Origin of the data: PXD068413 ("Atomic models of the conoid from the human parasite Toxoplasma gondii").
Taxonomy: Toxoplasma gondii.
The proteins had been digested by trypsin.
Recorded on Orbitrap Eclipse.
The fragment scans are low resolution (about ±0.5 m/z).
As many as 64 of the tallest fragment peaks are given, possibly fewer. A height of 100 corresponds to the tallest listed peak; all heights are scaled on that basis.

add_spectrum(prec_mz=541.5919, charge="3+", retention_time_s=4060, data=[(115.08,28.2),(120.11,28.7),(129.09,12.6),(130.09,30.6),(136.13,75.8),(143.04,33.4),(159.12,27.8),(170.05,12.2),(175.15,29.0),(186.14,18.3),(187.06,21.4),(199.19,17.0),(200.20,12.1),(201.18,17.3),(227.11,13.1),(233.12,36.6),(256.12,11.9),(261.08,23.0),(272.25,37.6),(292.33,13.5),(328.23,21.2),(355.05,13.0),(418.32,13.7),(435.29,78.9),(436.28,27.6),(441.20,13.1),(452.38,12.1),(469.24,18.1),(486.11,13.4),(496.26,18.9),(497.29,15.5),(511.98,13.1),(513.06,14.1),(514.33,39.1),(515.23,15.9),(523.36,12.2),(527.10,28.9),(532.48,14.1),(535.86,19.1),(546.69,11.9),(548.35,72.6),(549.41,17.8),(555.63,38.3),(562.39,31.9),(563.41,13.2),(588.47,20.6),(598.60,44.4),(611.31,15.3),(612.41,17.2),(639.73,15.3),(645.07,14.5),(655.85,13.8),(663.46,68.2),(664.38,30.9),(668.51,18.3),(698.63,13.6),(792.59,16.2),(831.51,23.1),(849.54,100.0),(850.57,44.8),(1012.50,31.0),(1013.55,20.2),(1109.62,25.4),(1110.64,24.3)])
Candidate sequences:
* AAGQWPYGEDIYPR	99%
Formula: C75H103N19O22; Explained intensity: 59%; Order not shown by the fragments: G3-Q4
Peak assignments: 115.08 -> a2, 136.13 -> imm(Y), 143.04 -> b2, 159.12 -> imm(W), 175.15 -> y1, 272.25 -> y2, 328.23 -> b4, 418.32 -> y3-NH3, 435.29 -> y3, 436.28 -> y3 isotope, 496.26 -> b5-H2O, 514.33 -> b5, 515.23 -> b5 isotope, 535.86 -> prec-H2O+++, 548.35 -> y4, 549.41 -> y4 isotope, 555.63 -> y9++, 611.31 -> b6, 663.46 -> y5, 664.38 -> y5 isotope, 792.59 -> y6, 831.51 -> b8 or y7-H2O, 849.54 -> y7, 850.57 -> y7 isotope, 1012.50 -> y8, 1013.55 -> y8 isotope, 1109.62 -> y9